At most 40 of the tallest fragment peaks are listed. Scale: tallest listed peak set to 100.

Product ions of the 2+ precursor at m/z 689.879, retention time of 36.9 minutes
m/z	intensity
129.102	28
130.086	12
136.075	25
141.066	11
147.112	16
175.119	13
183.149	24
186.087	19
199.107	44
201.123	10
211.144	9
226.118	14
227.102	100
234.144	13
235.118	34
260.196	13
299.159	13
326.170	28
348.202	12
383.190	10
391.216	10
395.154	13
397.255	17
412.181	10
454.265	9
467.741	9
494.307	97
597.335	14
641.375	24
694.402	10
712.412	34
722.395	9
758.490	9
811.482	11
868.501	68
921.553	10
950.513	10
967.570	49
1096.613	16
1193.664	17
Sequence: ANPQ[+0.9840]VGVAFPHIK
Estimated probability: 99%
Not ruled out: -
Chemical formula: C64H99N17O17
Calculated mass: 1377.7405 Da
Protein: X-ray repair cross-complementing protein 5 (XRCC5, P13010)
Location: 401-413
Organism: Homo sapiens
Stretches of unproven order: A1-N2
Fragment matches: y1+ at 147.112; y2+ at 260.196; y3+ at 397.255; y4+ at 494.307; y5+ at 641.375; y6+ at 712.412; y7+ at 811.482; y8+ at 868.501; y9+ at 967.570; y10+ at 1096.613; y11+ at 1193.664; y11++ at 597.335; b2+ at 186.087; b4+ at 412.181; y1-H2O+ at 129.102; y1-NH3+ at 130.086; b4-NH3+ at 395.154; internal-PQ[+0.9840]-CO at 199.107; internal-PQ[+0.9840] at 227.102; internal-PH at 235.118; internal-PQ[+0.9840]V at 326.170; internal-PHI at 348.202; internal-PQ[+0.9840]VG at 383.190

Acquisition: The sample under study is from Homo sapiens. Experimental condition: clinical group: histologically normal; time: fetal; material: heart; extract: basic reversed-phase peptide fractionation; method: basic reversed-phase fractionation, LTQ Orbitrap Elite; fraction: 06. enzyme=trypsin. Ions fragmented via HCD.